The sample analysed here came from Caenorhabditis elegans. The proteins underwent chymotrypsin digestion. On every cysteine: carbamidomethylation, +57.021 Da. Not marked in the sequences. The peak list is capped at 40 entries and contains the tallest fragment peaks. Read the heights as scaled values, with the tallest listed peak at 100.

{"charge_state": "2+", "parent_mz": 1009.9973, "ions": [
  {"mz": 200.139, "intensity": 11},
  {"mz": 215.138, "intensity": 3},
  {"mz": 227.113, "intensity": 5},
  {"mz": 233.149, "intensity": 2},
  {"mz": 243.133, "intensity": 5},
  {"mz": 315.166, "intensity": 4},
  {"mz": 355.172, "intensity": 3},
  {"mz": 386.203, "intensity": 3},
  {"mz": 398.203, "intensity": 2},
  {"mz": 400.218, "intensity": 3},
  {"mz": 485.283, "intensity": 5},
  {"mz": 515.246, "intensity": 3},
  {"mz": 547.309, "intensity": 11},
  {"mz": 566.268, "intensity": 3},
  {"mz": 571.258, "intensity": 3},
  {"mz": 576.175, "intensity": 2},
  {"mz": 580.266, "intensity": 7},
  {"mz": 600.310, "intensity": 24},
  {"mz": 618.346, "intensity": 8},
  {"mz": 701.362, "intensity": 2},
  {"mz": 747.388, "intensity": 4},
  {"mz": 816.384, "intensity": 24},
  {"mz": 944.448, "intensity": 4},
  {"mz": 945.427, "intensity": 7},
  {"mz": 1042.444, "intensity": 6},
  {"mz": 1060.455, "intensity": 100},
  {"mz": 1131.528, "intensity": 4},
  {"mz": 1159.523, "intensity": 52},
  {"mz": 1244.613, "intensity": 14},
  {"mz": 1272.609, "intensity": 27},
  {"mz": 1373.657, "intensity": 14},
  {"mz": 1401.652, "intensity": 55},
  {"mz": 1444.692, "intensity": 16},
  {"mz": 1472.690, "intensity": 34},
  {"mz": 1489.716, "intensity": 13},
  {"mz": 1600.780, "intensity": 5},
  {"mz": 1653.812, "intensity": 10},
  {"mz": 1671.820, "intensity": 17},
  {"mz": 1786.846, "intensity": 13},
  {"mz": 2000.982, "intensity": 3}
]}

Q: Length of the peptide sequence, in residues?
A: Peptide length = 18 residues.

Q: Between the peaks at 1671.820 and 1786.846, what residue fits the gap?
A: Delta = 115.026; match: aspartate (D) (residue mass 115.027).

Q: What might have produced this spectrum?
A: SRQIDTDEDVIEAKADTL
Confidence: 0.99

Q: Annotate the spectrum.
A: 200.139 is internal-AK, 215.138 is y(2)-H2O, 227.113 is b(2)-NH3, 233.149 is y(2), 243.133 is internal-IE, 315.166 is internal-KAD, 355.172 is b(3)-NH3, 386.203 is internal-AKAD, 400.218 is internal-EAKA, 485.283 is b(4), 547.309 is y(5), 571.258 is b(10)-H2O 2+, 580.266 is b(10) 2+, 600.310 is b(5), 618.346 is y(6), 701.362 is b(6), 747.388 is y(7), 816.384 is b(7), 944.448 is b(17) 2+, 945.427 is b(8), 1042.444 is b(9)-H2O, 1060.455 is b(9), 1131.528 is a(10), 1159.523 is b(10), 1244.613 is a(11), 1272.609 is b(11), 1373.657 is a(12), 1401.652 is b(12), 1444.692 is a(13), 1472.690 is b(13), 1600.780 is b(14), 1653.812 is b(15)-H2O, 1671.820 is b(15), 1786.846 is b(16)

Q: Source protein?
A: Nucleoporin Nup54 alpha-helical domain-containing protein (npp-1, Q9U3B9), residues 542 to 559.

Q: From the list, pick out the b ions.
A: b4, b5, b6, b7, b8, b9, b10, b11, b12, b13, b14, b15, b16 and b17.